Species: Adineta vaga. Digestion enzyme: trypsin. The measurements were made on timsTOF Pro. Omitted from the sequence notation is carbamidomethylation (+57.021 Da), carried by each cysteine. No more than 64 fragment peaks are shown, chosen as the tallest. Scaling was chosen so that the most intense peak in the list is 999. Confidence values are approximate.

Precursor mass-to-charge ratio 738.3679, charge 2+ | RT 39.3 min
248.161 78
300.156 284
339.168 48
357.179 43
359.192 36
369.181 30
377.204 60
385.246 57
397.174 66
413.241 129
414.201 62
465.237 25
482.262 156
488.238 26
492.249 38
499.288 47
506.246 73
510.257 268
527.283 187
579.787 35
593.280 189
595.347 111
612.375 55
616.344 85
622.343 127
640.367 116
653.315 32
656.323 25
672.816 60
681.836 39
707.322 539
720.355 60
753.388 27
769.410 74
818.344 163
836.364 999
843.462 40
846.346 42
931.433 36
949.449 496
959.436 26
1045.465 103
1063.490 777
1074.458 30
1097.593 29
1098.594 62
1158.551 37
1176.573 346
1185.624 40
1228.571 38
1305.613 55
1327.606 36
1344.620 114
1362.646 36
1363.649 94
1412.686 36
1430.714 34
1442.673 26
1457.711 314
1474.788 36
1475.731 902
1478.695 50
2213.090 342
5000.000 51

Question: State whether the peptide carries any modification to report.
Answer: The answer is no.

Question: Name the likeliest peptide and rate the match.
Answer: DAIINDQLSEETK (firm)

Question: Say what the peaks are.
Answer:
- 248.161: y2
- 300.156: b3
- 357.179: DQL internal
- 359.192: y3-H2O
- 377.204: y3
- 385.246: a4
- 413.241: b4
- 488.238: y4-H2O
- 499.288: a5
- 506.246: y4
- 510.257: b5-NH3
- 527.283: b5
- 579.787: y10-H2O++
- 593.280: y5
- 931.433: y8-H2O
- 949.449: y8
- 1063.490: y9
- 1176.573: y10
- 1228.571: b11
- 1475.731: p

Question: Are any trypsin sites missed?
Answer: There are none.

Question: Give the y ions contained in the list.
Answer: y2, y3, y4, y5, y8, y9 and y10.